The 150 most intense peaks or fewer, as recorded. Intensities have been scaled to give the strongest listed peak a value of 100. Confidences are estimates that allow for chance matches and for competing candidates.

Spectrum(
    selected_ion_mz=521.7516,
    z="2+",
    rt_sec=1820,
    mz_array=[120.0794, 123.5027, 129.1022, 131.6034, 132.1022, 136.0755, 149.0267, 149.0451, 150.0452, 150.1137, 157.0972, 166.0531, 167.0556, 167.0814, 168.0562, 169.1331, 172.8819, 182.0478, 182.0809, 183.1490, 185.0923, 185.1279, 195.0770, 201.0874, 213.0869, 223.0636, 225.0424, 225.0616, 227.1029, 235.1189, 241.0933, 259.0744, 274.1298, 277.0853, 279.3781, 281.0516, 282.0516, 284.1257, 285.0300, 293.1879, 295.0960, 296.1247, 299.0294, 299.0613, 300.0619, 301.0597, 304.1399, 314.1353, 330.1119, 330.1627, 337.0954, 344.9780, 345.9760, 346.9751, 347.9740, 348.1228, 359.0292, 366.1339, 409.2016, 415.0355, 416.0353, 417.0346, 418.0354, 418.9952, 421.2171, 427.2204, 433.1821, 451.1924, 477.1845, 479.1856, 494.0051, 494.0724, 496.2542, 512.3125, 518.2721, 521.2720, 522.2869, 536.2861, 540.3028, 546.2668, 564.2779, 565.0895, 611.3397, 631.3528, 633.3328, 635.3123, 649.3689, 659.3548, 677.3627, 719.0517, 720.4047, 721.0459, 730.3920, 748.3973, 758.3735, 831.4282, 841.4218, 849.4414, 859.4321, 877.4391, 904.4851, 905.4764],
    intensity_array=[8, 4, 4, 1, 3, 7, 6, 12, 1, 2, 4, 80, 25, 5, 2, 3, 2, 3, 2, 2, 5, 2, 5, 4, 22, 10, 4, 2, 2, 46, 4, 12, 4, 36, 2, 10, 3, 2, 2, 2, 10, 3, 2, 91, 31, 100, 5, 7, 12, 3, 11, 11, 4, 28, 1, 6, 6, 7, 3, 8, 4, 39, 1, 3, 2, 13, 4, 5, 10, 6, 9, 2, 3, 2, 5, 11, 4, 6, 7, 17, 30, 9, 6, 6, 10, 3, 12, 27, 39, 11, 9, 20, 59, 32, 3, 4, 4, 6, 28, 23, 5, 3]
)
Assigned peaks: 166.0531 -> y1 +M[+15.9949], 295.0960 -> y2 +E, 366.1339 -> y3 +A, 235.1189 -> b2 +HP, 451.1924 -> b4 +SE, 564.2779 -> b5 +L, 677.3627 -> b6 +I, 748.3973 -> b7 +A, 877.4391 -> b8 +E, 277.0853 -> y2-H2O, 348.1228 -> y3-H2O, 304.1399 -> b3-H2O, 433.1821 -> b4-H2O, 546.2668 -> b5-H2O, 659.3548 -> b6-H2O, 730.3920 -> b7-H2O, 859.4321 -> b8-H2O, 536.2861 -> a5, 649.3689 -> a6, 720.4047 -> a7, 849.4414 -> a8, 157.0972 -> internal PS-CO, 167.0814 -> internal PS-H2O, 185.0923 -> internal PS, 185.1279 -> internal IA, 201.0874 -> internal AE, 296.1247 -> internal PSE-H2O, 314.1353 -> internal PSE, 427.2204 -> internal PSEL, 540.3028 -> internal PSELI, 611.3397 -> internal PSELIA, 167.0556 -> y1 13C
Best hit: HPSELIAEM[+15.9949]
Conf.: secure
Chemical formula: C44H71N11O16S
Cleavages seen: 6 of 8
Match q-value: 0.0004
Order taken from the database: H1-P2, S3-E4

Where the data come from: organism=Homo sapiens. Sample details: strain: C1R.B*35:01; material: B-lymphoblastoid cells; genotype: transfected with HLA-B*35:01; treatment: uninfected; extract: HLA class I peptides immunopurified with W6/32 antibody; fraction: pool 9. Data were acquired on peptides that had not been treated with a protease. Note that the instrument was Q Exactive.